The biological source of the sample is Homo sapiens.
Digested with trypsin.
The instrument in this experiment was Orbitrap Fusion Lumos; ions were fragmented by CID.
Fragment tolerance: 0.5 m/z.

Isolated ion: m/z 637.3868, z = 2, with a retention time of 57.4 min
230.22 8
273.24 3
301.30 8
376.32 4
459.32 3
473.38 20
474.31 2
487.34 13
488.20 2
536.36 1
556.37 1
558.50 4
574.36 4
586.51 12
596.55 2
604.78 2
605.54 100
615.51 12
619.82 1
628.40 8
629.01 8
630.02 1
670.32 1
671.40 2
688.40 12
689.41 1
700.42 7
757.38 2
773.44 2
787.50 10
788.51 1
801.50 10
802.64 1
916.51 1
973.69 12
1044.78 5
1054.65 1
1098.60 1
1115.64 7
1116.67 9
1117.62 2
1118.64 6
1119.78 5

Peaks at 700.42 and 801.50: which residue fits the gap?
Difference 101.08, in line with threonine (T) (residue mass 101.05).

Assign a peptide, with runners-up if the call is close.
(+229.16)-AWVNTPK(+229.16)
Certainty: almost certain

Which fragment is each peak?
376.32 -> y1 | 473.38 -> y2 | 574.36 -> y3 | 688.40 -> y4 | 787.50 -> y5 | 973.69 -> y6 | 301.30 -> b1 | 487.34 -> b2 | 586.51 -> b3 | 700.42 -> b4 | 801.50 -> b5 | 273.24 -> a1 | 459.32 -> a2 | 558.50 -> a3 | 628.40 -> parent-H2O 2+ | 474.31 -> y2 M+1 | 488.20 -> b2 M+1 | 689.41 -> y4 M+1 | 788.51 -> y5 M+1 | 802.64 -> b5 M+1

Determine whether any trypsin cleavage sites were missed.
It has none.

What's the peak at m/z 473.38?
The identity of the m/z 473.38 peak is y2: the last 2 residues (PK), charge 1+.

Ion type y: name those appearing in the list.
y1, y2, y3, y4, y5 and y6.